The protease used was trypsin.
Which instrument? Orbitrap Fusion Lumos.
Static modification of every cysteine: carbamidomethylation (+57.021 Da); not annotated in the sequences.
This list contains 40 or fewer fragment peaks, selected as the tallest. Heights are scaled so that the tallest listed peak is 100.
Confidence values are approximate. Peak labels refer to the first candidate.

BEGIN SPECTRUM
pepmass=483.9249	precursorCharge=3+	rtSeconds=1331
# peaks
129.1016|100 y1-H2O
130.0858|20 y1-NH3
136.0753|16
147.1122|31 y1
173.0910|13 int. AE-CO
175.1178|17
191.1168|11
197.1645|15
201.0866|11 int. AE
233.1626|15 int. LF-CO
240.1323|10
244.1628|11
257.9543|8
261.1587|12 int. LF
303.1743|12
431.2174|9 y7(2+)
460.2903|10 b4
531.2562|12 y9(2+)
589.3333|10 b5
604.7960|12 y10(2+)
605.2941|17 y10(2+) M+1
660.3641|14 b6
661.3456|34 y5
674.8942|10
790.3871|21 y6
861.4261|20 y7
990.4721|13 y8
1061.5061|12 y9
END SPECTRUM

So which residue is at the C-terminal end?
Lysine, K.

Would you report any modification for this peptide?
None.

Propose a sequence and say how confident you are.
KLFAEAEEEQKK (almost certain, 99%)

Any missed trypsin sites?
2: after K1 and K11.

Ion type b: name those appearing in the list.
b4, b5 and b6.

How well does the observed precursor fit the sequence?
The m/z calculates to 483.9243, so the error is +1.2 ppm.

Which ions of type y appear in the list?
y1, y5, y6, y7, y8, y9 and y10.